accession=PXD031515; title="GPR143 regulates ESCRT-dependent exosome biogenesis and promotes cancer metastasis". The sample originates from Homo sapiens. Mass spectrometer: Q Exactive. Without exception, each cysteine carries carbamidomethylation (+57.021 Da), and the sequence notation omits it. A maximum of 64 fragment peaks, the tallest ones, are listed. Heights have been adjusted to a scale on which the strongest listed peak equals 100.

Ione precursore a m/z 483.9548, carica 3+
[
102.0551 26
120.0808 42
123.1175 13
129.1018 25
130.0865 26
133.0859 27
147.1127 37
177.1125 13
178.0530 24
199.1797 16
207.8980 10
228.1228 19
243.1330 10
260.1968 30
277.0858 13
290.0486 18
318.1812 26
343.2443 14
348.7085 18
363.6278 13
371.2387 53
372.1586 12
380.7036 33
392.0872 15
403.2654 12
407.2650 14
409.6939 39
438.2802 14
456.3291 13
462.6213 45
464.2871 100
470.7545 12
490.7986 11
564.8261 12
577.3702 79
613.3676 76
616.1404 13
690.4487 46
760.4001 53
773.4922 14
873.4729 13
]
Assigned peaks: y1 +K (147.11), y2 +L (260.20), y3 +F (407.27), y4 +G (464.29), y5 +L (577.37), y6 +L (690.45), b3 +RTI (371.24), b5 +LE (613.37), b6 +M[Oxidation] (760.40), b6 2+ (380.70), y1-H2O (129.10), y1-NH3 (130.09), y7-CH4SO (773.49), a3 (343.24), p-CH4SO 3+ (462.62), LE internal (243.13), EM[Oxidation] internal (277.09), LGF internal (318.18), Imm-E (102.06), Imm-F (120.08)
Peptide call: RTILEM[Oxidation]LLGFLK, almost certain
Chemical formula: C67H116N16O17S; Calculated monoisotopic mass: 1448.8425 Da; Mass error: +0.0 ppm; Intensity explained: 69%; Species: Homo sapiens